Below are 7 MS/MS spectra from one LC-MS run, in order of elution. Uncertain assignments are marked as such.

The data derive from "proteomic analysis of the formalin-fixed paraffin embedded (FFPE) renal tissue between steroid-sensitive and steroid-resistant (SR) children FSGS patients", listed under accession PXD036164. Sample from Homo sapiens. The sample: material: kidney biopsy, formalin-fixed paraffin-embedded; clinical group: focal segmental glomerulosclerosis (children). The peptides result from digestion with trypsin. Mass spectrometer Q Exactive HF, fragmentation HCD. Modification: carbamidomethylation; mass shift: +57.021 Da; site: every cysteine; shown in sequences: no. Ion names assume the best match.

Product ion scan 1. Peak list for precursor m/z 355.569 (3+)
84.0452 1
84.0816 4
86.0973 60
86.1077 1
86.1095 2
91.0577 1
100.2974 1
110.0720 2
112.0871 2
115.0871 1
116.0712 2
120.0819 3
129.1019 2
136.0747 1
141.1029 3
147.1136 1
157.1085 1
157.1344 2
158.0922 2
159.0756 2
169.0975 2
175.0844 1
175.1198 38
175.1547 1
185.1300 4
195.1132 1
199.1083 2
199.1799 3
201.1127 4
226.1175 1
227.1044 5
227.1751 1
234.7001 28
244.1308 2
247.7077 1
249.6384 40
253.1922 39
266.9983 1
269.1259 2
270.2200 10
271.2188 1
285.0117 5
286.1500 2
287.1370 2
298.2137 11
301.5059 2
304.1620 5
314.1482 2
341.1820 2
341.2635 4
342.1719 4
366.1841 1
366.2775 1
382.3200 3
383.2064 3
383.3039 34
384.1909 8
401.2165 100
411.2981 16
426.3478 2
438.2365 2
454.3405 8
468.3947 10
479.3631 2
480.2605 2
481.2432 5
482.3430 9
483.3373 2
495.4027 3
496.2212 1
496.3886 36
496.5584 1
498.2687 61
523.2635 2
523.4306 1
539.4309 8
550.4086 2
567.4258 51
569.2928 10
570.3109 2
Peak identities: {"y1": 175.1198, "y2": 304.1620, "y3": 401.2165, "y3++": 201.1127, "y4": 498.2687, "y4++": 249.6384, "b2": 270.2200, "b3": 383.3039, "b4": 496.3886, "b5": 567.4258, "y1-H2O": 157.1085, "y1-NH3": 158.0922, "y2-H2O": 286.1500, "y2-NH3": 287.1370, "y3-H2O": 383.2064, "y3-NH3": 384.1909, "y4-H2O": 480.2605, "y4-NH3": 481.2432, "b2-NH3": 253.1922, "b3-NH3": 366.2775, "b4-NH3": 479.3631, "a4": 468.3947, "a5": 539.4309, "internal AP-CO": 141.1029, "internal IA-CO": 157.1344, "internal AP": 169.0975, "internal IA": 185.1300, "internal PP": 195.1132, "internal PE-CO": 199.1083, "internal II-CO": 199.1799, "internal PE": 227.1044, "internal II": 227.1751, "internal IIA": 298.2137, "internal K[+28.0313]IIA": 454.3405, "immonium E-H2O": 84.0452, "immonium L/I": 86.0973, "immonium R-NH3": 112.0871}
Rank 1: IK[+28.0313]IIAPPER [90%]
Theoretical neutral mass: 1063.6754 Da | Stretches of unproven order: I1-K2

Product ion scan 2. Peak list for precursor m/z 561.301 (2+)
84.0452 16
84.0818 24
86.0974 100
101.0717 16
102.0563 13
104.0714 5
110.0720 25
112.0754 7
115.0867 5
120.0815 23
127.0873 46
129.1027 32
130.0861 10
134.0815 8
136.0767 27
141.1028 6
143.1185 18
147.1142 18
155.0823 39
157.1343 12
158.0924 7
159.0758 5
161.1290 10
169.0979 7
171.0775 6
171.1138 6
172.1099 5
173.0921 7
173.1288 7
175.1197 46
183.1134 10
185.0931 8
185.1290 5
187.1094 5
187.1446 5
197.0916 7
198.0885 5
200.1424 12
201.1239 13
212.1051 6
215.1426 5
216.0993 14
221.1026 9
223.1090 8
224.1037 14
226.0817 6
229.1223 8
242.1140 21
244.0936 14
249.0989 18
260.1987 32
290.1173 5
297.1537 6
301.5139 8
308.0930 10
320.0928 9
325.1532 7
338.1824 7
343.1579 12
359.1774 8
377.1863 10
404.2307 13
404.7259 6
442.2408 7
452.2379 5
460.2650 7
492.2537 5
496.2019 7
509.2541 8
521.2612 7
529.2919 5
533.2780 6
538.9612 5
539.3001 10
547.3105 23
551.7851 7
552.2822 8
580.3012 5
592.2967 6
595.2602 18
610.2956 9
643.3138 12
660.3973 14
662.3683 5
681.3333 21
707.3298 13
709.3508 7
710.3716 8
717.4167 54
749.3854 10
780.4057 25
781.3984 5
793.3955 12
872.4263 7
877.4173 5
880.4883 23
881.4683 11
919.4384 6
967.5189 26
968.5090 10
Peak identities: {"y1": 147.1142, "y5": 547.3105, "y6": 660.3973, "y7": 717.4167, "y8": 880.4883, "y9": 967.5189, "b2": 155.0823, "b3": 242.1140, "y1-H2O": 129.1027, "y1-NH3": 130.0861, "y5-H2O": 529.2919, "b3-H2O": 224.1037, "a2": 127.0873, "p-H2O++": 552.2822, "immonium K-NH3": 84.0818, "immonium L/I": 86.0974, "immonium Y": 136.0767}
Rank 1: GPSYGLSAE[+14.0157]VK [40%]; GPSYGLSAEVK[+14.0157] [20%]; something else [40%]

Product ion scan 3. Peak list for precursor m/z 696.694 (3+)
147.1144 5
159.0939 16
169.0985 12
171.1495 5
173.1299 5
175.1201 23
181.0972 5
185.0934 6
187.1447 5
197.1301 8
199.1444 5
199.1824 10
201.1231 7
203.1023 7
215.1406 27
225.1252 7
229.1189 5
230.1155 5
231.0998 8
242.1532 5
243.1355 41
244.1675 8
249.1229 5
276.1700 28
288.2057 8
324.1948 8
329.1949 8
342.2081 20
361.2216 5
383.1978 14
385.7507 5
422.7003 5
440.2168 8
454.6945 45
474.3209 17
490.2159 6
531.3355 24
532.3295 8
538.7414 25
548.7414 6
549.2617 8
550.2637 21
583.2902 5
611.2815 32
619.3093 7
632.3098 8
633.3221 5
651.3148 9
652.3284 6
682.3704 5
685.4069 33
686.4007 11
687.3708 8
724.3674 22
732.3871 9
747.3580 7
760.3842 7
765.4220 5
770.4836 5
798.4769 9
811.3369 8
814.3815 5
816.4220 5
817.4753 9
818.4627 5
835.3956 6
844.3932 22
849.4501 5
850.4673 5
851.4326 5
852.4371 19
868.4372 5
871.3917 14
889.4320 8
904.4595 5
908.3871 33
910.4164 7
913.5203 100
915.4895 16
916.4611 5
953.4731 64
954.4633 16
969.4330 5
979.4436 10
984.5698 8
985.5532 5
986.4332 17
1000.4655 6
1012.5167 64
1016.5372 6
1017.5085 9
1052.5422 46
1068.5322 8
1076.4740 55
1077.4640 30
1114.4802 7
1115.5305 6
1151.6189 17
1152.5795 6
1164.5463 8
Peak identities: {"y1": 175.1201, "y3++": 181.0972, "y5": 549.2617, "y7": 811.3369, "y8": 908.3871, "y8++": 454.6945, "y9++": 490.2159, "y10": 1076.4740, "y10++": 538.7414, "b3": 361.2216, "b5": 531.3355, "b7": 685.4069, "b8": 798.4769, "b9": 913.5203, "b2-NH3": 197.1301, "internal PGID": 383.1978}
Rank 1: K[+28.0313]GFIGPGIDVPAPDM[+15.9949]STGER [85%]; something else [15%]
Theoretical neutral mass: 2087.0357 Da | Stretches of unproven order: K1-F3, I4-G5, P6-G7, D14-M15, S16-T17, G18-E19

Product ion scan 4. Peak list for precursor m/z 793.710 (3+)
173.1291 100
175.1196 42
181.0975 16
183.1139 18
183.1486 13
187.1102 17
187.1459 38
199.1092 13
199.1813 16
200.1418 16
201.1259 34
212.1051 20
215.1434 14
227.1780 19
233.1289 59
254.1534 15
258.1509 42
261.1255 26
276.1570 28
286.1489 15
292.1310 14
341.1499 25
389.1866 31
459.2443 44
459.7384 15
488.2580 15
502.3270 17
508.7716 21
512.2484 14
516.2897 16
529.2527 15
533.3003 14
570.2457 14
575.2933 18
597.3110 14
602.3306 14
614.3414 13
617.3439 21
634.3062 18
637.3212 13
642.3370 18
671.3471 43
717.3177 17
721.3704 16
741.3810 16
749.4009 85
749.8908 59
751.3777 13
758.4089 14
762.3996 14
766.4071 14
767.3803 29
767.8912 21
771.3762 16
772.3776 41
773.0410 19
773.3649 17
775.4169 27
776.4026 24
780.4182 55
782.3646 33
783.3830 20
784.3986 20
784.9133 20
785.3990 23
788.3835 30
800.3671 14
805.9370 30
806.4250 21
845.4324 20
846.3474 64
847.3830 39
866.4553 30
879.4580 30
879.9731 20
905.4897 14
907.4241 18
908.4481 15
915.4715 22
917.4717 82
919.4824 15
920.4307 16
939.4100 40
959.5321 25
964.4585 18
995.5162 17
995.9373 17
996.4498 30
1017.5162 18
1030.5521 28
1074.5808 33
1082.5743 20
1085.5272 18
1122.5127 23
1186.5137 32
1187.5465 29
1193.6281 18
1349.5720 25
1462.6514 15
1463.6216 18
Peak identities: {"y2": 276.1570, "y4": 502.3270, "y5": 617.3439, "y6": 780.4182, "y7": 917.4717, "y7++": 459.2443, "y8": 1030.5521, "y9": 1193.6281, "y9++": 597.3110, "y12++": 767.3803, "b2": 199.1092, "b5": 570.2457, "b6": 717.3177, "b7": 846.3474, "b10": 1186.5137, "b11": 1349.5720, "b12": 1462.6514, "b13++": 800.3671, "b15++": 939.4100, "b16++": 995.9373, "y2-H2O": 258.1509, "y6-H2O": 762.3996, "b2-H2O": 181.0975, "p-CH4SO+++": 772.3776, "internal EPN": 341.1499}
Rank 1: [+27.9949]-VAM[+15.9949]SHFEPNEYIHYDLLEK [75%]; something else [25%]

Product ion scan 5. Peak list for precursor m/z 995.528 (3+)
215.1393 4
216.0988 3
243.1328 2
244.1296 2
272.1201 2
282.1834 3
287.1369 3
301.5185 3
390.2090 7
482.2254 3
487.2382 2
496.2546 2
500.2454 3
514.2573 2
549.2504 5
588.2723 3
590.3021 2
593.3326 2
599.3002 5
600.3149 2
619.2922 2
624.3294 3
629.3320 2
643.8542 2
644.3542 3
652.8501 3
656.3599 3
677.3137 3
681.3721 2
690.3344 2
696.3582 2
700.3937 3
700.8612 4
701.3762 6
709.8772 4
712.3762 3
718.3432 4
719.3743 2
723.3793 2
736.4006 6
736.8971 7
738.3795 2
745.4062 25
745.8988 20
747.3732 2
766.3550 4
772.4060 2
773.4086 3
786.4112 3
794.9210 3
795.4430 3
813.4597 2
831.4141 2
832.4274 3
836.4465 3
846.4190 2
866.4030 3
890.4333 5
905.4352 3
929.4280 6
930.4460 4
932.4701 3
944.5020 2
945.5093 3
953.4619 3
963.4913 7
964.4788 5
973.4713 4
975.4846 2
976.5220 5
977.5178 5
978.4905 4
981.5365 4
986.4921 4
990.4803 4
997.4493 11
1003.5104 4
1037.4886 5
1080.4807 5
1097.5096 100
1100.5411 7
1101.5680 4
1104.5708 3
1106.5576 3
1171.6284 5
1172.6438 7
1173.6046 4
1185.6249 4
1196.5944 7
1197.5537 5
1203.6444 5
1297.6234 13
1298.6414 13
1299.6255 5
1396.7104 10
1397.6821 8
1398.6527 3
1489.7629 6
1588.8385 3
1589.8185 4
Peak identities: {"y3": 390.2090, "y6": 766.3550, "y7": 929.4280, "y9": 1097.5096, "y9++": 549.2504, "y11": 1297.6234, "y12": 1396.7104, "b2": 243.1328, "b5": 514.2573, "b6": 677.3137, "b11": 1203.6444, "b12++": 652.8501, "b13++": 709.8772, "b14": 1489.7629, "b14++": 745.4062, "b15": 1588.8385, "b15++": 794.9210, "y9-NH3": 1080.4807, "y12-NH3++": 690.3344, "y17-NH3++": 932.4701, "b11-H2O++": 593.3326, "b12-H2O++": 643.8542, "b12-NH3++": 644.3542, "b13-H2O++": 700.8612, "b13-NH3++": 701.3762, "b14-H2O++": 736.4006, "b14-NH3++": 736.8971, "b15-NH3++": 786.4112, "b21-NH3++": 1101.5680, "a2": 215.1393, "internal TN": 216.0988, "internal TNA": 287.1369}
Rank 1: EIAEAYLGK[+28.0313]TVTNAVVTVPAYFNDSQR [80%]; something else [20%]

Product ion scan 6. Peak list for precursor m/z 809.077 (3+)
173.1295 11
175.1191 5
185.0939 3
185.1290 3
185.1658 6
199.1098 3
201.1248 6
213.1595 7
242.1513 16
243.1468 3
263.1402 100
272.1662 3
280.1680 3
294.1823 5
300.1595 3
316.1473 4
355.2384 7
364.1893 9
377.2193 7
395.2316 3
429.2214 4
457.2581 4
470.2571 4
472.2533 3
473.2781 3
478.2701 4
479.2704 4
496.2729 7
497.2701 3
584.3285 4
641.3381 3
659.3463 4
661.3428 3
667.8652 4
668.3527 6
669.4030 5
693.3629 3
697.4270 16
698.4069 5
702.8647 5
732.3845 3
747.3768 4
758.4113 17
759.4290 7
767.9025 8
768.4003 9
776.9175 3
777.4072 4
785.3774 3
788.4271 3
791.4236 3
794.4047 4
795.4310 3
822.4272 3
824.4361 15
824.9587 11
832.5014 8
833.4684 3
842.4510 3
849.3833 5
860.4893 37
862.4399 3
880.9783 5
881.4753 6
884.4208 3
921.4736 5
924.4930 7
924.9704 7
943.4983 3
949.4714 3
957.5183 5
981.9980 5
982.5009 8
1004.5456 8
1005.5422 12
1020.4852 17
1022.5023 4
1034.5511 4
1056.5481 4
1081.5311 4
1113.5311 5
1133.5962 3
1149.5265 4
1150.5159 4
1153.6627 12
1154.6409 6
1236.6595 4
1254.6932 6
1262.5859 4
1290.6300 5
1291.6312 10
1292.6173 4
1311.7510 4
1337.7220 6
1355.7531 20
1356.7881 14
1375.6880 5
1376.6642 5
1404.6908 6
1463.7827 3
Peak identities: nothing assigned
Rank 1: none found

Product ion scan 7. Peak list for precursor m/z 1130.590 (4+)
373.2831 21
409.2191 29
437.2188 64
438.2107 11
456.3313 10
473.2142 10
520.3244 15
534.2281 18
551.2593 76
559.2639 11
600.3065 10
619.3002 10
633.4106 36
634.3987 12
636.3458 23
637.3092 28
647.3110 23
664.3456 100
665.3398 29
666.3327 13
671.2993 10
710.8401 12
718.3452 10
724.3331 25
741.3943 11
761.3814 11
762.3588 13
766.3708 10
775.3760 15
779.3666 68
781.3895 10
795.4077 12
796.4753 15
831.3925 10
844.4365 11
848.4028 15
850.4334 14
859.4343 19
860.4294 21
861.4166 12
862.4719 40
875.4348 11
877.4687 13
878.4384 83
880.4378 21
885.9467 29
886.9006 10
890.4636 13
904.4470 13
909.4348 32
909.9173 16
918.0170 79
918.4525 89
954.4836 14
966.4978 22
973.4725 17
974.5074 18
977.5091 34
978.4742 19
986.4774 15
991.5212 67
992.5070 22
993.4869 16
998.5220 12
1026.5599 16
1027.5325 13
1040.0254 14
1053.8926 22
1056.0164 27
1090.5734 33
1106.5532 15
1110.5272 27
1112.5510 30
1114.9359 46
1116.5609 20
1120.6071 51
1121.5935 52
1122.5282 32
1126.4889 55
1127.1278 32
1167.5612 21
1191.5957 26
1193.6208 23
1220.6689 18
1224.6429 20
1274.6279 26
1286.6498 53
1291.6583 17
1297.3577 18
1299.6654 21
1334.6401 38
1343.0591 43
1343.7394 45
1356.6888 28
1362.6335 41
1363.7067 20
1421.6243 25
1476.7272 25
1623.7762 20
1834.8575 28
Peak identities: nothing assigned
Rank 1: no confident match